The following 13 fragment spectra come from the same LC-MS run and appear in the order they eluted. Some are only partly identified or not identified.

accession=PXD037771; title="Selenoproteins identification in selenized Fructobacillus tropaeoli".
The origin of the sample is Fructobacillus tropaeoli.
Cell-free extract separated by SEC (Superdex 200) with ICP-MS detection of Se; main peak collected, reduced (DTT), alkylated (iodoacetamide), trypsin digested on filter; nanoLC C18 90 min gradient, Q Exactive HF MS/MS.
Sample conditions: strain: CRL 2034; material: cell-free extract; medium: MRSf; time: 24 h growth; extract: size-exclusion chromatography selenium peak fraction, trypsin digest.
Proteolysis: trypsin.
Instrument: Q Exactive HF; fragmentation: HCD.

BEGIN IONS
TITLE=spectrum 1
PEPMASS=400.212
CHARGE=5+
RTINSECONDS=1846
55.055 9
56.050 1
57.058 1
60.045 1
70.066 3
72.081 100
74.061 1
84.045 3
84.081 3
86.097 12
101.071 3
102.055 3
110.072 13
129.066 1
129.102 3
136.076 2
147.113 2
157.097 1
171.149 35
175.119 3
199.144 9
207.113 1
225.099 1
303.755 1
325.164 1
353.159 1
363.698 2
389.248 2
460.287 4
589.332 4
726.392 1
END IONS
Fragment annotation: 175.119 y_1 | 389.248 y_3 | 460.287 y_4 | 589.332 y_5 | 726.392 y_6 | 363.698 y_6(2+) | 199.144 b_2 | 171.149 a_2 | 101.071 GA-CO internal | 129.066 GA internal | 129.102 VG-CO internal | 157.097 VG internal | 225.099 SH internal | 353.159 GASH internal | 60.045 imm S | 72.081 imm V | 74.061 imm T | 84.045 imm E-H2O | 86.097 imm L/I | 102.055 imm E | 110.072 imm H
Suggested sequence: VVVVGASHGGHEAAHEALTR, probability 0.90
Calculated monoisotopic mass: 1996.0239 Da
Bond coverage: 6 of 19
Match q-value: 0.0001

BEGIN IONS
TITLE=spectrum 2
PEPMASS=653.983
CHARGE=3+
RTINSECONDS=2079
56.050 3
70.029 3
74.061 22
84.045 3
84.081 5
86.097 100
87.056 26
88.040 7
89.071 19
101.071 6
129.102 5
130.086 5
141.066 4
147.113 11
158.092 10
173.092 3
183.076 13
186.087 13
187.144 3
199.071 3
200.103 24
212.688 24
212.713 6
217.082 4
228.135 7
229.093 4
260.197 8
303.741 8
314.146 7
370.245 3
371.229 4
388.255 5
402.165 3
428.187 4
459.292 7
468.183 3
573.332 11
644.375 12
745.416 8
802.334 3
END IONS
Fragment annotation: 147.113 y_1 | 74.061 y_1(2+) | 260.197 y_2 | 388.255 y_3 | 459.292 y_4 | 573.332 y_5 | 644.375 y_6 | 745.416 y_7 | 200.103 b_2 | 314.146 b_3 | 428.187 b_4 | 802.334 b_8 | 129.102 y_1-H2O | 130.086 y_1-NH3 | 370.245 y_3-H2O | 371.229 y_3-NH3 | 183.076 b_2-NH3 | 468.183 b_5-NH3 | 158.092 NA-CO internal | 173.092 TA internal | 186.087 NA internal | 199.071 TD-H2O internal | 217.082 TD internal | 228.135 LN internal | 229.093 NN internal | 402.165 NADT internal | 84.045 imm Q-NH3 | 84.081 imm K-NH3 | 86.097 imm L/I | 87.056 imm N | 88.040 imm D | 101.071 imm Q
Suggested sequence: AQNNGTDTLNADTANAQLK, probability 0.99
Calculated monoisotopic mass: 1958.9294 Da
Bond coverage: 11 of 18
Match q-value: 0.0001
Taxon: Fructobacillus tropaeoli

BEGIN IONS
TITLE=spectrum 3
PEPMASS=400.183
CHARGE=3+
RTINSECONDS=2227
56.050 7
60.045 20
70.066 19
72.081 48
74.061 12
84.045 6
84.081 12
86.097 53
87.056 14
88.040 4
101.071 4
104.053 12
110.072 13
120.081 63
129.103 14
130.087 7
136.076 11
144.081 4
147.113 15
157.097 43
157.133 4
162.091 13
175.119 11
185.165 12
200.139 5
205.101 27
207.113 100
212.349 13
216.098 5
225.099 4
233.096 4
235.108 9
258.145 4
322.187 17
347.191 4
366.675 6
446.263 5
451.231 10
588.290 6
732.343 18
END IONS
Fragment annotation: 175.119 y_1 | 322.187 y_2 | 451.231 y_3 | 588.290 y_4 | 732.343 y_6 | 366.675 y_6(2+) | 235.108 b_2 | 60.045 a_1 | 207.113 a_2 | 205.101 TM-CO internal | 225.099 SH internal | 233.096 TM internal | 74.061 imm T | 84.045 imm E-H2O | 104.053 imm M | 110.072 imm H | 120.081 imm F
Suggested sequence: SFTMGSHEFR, probability 0.99
Calculated monoisotopic mass: 1197.5237 Da
Bond coverage: 6 of 9
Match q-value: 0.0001

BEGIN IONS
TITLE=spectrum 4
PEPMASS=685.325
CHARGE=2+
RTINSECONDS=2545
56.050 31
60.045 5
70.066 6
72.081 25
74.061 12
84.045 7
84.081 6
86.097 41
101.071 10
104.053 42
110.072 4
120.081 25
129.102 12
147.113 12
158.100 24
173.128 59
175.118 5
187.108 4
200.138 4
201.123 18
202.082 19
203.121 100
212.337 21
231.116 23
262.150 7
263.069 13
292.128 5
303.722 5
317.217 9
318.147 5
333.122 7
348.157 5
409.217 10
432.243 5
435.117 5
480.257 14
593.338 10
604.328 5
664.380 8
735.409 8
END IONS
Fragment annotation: 175.118 y_1 | 262.150 y_2 | 409.217 y_3 | 480.257 y_4 | 593.338 y_5 | 664.380 y_6 | 735.409 y_7 | 201.123 b_2 | 348.157 b_3 | 74.061 a_1 | 173.128 a_2 | 263.069 M[+15.9949]D internal | 435.117 M[+15.9949]DGD internal | 60.045 imm S | 72.081 imm V | 86.097 imm L/I | 104.053 imm M | 120.081 imm F
Suggested sequence: TVM[+15.9949]DGDAALAFSR, probability 0.99
Calculated monoisotopic mass: 1368.6344 Da
Bond coverage: 9 of 12
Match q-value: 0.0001
Taxon: Fructobacillus tropaeoli

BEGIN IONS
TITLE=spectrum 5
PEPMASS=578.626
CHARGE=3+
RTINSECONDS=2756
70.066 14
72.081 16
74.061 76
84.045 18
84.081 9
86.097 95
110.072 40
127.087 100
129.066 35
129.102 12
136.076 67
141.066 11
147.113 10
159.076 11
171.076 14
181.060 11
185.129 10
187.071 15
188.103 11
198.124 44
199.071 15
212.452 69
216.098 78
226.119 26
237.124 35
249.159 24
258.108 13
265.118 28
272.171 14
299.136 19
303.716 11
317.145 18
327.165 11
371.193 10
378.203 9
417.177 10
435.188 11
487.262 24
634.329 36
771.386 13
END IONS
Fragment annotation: 272.171 y_2 | 487.262 y_4 | 634.329 y_5 | 771.386 y_6 | 216.098 b_2 | 317.145 b_3 | 199.071 b_2-NH3 | 299.136 b_3-H2O | 74.061 a_1 | 188.103 a_2 | 129.066 AG internal | 159.076 GE-CO internal | 185.129 IA internal | 187.071 GE internal | 237.124 TY-CO internal | 258.108 AGE internal | 265.118 TY internal | 371.193 IAGE internal | 378.203 TYI internal | 70.066 imm P | 84.045 imm E-H2O | 86.097 imm L/I | 110.072 imm H | 136.076 imm Y
Suggested sequence: TNTYIAGELHFNTPR, probability 0.90
Calculated monoisotopic mass: 1732.8533 Da
Bond coverage: 6 of 14
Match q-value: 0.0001
Taxon: Fructobacillus tropaeoli

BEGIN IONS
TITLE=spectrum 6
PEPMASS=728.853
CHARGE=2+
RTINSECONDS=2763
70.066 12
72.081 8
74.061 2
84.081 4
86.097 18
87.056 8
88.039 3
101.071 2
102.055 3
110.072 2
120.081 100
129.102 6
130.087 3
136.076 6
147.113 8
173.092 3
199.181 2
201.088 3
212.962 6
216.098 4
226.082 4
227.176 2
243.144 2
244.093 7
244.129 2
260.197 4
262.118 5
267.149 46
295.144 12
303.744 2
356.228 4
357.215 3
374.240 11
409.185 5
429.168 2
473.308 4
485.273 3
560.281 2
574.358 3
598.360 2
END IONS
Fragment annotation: 147.113 y_1 | 260.197 y_2 | 374.240 y_3 | 473.308 y_4 | 574.358 y_5 | 295.144 b_2 | 409.185 b_3 | 129.102 y_1-H2O | 130.087 y_1-NH3 | 356.228 y_3-H2O | 357.215 y_3-NH3 | 267.149 a_2 | 216.098 NE-CO internal | 226.082 NE-H2O internal | 244.093 NE internal | 262.118 FN internal | 72.081 imm V | 74.061 imm T | 84.081 imm K-NH3 | 86.097 imm L/I | 87.056 imm N | 88.039 imm D | 102.055 imm E | 120.081 imm F
Suggested sequence: FFNETDETVNLK, probability 0.99
Calculated monoisotopic mass: 1455.6882 Da
Bond coverage: 7 of 11
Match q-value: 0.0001

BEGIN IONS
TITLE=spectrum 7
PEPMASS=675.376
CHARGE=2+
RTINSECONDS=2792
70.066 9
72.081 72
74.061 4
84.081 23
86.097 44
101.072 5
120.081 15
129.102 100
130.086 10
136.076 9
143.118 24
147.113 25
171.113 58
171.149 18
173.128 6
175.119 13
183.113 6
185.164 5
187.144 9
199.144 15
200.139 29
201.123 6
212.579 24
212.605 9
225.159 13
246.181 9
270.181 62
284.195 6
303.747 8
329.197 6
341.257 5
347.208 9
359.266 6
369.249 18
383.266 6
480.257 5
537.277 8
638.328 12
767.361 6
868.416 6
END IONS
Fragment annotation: 175.119 y_1 | 480.257 y_4 | 537.277 y_5 | 638.328 y_6 | 767.361 y_7 | 868.416 y_8 | 171.113 b_2 | 270.181 b_3 | 369.249 b_4 | 143.118 a_2 | 341.257 a_4 | 171.149 VV-CO internal | 199.144 VV internal | 72.081 imm V | 74.061 imm T | 86.097 imm L/I | 136.076 imm Y
Suggested sequence: AVVVLTETGYAAR, probability 0.99
Calculated monoisotopic mass: 1348.7351 Da
Bond coverage: 9 of 12
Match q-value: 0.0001
Taxon: Fructobacillus tropaeoli

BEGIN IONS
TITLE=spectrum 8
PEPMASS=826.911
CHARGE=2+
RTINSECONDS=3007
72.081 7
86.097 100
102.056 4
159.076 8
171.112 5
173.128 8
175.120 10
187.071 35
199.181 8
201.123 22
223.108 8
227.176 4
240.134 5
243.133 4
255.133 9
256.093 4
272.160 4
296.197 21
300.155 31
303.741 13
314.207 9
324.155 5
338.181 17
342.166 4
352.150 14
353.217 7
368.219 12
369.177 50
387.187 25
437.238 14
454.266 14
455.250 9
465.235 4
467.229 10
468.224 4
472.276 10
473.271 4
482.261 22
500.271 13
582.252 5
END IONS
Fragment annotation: 175.120 y_1 | 338.181 y_2 | 467.229 y_3 | 582.252 y_4 | 187.071 b_2 | 300.155 b_3 | 387.187 b_4 | 500.271 b_5 | 369.177 b_4-H2O | 482.261 b_5-H2O | 159.076 a_2 | 272.160 a_3 | 472.276 a_5 | 171.112 IG internal | 173.128 LS-CO internal | 199.181 LI-CO internal | 201.123 LS internal | 227.176 LI internal | 243.133 EL internal | 296.197 LSL-H2O internal | 314.207 LSL internal | 86.097 imm L/I | 102.056 imm E
Suggested sequence: GELSLIGATTQDEYR, probability 0.99
Calculated monoisotopic mass: 1651.8053 Da
Bond coverage: 8 of 14
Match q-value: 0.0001
Taxon: Fructobacillus tropaeoli

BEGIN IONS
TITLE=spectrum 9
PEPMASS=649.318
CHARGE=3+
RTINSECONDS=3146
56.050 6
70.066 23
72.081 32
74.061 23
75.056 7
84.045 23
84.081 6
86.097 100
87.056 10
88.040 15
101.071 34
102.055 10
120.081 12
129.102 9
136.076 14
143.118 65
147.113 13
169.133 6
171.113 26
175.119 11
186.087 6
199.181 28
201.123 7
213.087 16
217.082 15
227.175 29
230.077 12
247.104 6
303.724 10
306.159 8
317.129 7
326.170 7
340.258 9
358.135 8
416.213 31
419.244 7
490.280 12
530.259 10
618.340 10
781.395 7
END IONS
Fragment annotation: 147.113 y_1 | 74.061 y_1(2+) | 230.077 b_2 | 358.135 b_3 | 129.102 y_1-H2O | 87.056 a_1 | 326.170 PDI internal | 70.066 imm P | 84.045 imm Q-NH3 | 84.081 imm K-NH3 | 86.097 imm L/I | 88.040 imm D | 101.071 imm Q | 136.076 imm Y
Suggested sequence: NDQPDIYNNAAHYLGIK, probability 0.60

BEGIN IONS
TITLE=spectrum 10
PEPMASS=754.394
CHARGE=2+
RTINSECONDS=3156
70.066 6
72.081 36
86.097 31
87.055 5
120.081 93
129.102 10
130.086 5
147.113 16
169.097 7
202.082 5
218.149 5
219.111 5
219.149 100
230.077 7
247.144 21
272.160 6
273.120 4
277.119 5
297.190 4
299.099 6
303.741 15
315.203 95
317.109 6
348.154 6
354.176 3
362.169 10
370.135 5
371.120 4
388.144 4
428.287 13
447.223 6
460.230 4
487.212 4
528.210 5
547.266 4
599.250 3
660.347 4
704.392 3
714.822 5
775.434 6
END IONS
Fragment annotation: 147.113 y_1 | 218.149 y_2 | 315.203 y_3 | 428.287 y_4 | 704.392 y_6 | 775.434 y_7 | 247.144 b_2 | 362.169 b_3 | 129.102 y_1-H2O | 130.086 y_1-NH3 | 297.190 y_3-H2O | 219.149 a_2 | 169.097 PA internal | 202.082 NS internal | 219.111 AF internal | 230.077 DN internal | 273.120 NSA internal | 277.119 FE internal | 299.099 DNS-H2O internal | 317.109 DNS internal | 348.154 AFE internal | 388.144 DNSA internal | 447.223 VAFE internal | 70.066 imm P | 72.081 imm V | 86.097 imm L/I | 87.055 imm N | 120.081 imm F
Suggested sequence: FVDNSAVAFEIPAK, probability 0.99
Calculated monoisotopic mass: 1506.7718 Da
Bond coverage: 8 of 13
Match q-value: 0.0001
Taxon: Fructobacillus tropaeoli

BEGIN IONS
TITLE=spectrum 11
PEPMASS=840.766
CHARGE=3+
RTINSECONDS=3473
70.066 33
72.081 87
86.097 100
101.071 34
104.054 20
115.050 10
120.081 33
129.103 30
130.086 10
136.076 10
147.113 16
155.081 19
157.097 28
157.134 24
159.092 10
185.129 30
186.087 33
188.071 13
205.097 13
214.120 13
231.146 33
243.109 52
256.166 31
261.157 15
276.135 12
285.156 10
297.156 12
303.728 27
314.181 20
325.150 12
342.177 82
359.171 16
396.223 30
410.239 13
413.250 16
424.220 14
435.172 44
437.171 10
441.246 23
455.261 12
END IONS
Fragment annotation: 147.113 y_1 | 261.157 y_2 | 157.097 b_2 | 214.120 b_3 | 342.177 b_4 | 441.246 b_5 | 130.086 y_1-NH3 | 314.181 y_3-H2O | 325.150 b_4-NH3 | 424.220 b_5-NH3 | 129.103 a_2 | 413.250 a_5 | 115.050 GG internal | 157.134 LA-CO internal | 185.129 LA internal | 186.087 GQ internal | 243.109 GGQ internal | 285.156 GQV internal | 72.081 imm V | 86.097 imm L/I | 101.071 imm Q | 120.081 imm F
Suggested sequence: VGGQVLFDDGLLATTVTEKDEANK, probability 0.90
Calculated monoisotopic mass: 2519.2755 Da
Bond coverage: 6 of 23
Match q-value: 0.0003
Taxon: Fructobacillus tropaeoli

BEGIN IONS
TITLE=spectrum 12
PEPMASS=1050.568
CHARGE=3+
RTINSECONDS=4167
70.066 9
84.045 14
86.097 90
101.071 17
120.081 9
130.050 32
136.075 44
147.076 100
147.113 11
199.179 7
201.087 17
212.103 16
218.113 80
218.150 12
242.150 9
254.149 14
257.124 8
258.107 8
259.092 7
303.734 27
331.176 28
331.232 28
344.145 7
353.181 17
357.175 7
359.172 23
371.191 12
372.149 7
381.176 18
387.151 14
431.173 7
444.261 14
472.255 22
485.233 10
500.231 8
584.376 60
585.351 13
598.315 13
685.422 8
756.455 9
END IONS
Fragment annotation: 147.113 y_1 | 218.150 y_2 | 331.232 y_3 | 584.376 y_6 | 685.422 y_7 | 756.455 y_8 | 357.175 b_3 | 485.233 b_4 | 598.315 b_5 | 212.103 PGG internal | 242.150 AIG internal | 254.149 PGV internal | 257.124 NAA internal | 258.107 GAE internal | 359.172 PGGF internal | 371.191 IGAE internal | 372.149 DQQ internal | 387.151 GAEE internal | 472.255 PGGFL internal | 70.066 imm P | 84.045 imm E-H2O | 86.097 imm L/I | 101.071 imm Q | 120.081 imm F
Suggested sequence: LDQQLQAIGAEELPGGFLITGGNAATPGVLAK, probability 0.90
Calculated monoisotopic mass: 3148.6768 Da
Bond coverage: 9 of 31
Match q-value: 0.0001
Taxon: Fructobacillus tropaeoli

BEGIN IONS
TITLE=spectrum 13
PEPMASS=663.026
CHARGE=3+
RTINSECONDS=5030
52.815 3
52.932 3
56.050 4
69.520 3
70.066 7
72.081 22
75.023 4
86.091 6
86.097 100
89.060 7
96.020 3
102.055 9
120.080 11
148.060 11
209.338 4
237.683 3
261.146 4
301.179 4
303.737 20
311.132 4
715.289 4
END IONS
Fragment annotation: 148.060 y_1 | 261.146 y_2 | 311.132 b_3-NH3 | 72.081 imm V | 86.097 imm L/I | 102.055 imm E
Suggested sequence: QAQITTEITEITGGLVALE, probability 0.60